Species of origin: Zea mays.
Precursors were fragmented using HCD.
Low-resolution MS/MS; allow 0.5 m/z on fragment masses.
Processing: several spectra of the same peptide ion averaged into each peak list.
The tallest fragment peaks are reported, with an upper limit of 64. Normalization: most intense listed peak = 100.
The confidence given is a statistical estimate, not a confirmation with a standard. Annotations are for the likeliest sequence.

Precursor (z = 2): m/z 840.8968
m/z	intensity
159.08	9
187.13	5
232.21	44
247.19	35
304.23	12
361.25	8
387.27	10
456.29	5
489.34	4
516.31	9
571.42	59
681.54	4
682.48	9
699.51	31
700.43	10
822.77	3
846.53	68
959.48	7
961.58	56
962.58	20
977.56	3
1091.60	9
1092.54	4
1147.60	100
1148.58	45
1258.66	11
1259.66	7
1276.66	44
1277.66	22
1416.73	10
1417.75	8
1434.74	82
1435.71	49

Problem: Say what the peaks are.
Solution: 1147.60: y10, 1434.74: y13, 846.53: y7, 571.42: y5, 961.58: y8, 1435.71: y13 isotope, 1148.58: y10 isotope, 1276.66: y11, 232.21: y2, 247.19: b2, 699.51: y6, 1277.66: y11 isotope, 962.58: y8 isotope, 304.23: b3, 1258.66: y11-H2O, 700.43: y6 isotope, 1416.73: y13-H2O, 387.27: b4-H2O, 516.31: b5-H2O, 682.48: y6-NH3, 361.25: y3, 681.54: y6-H2O

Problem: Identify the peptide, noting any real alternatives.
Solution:
  FVGTEGEDFQLPEGR [98%]

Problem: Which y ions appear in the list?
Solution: y2, y3, y5, y6, y7, y8, y10, y11 and y13.

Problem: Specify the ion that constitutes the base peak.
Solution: m/z 1147.60: y10, the last 10 residues (GEDFQLPEGR), charge 1+.

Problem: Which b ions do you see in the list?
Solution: b2 and b3.

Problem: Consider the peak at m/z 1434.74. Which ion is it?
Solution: m/z 1434.74: y13, the last 13 residues (GTEGEDFQLPEGR), charge 1+.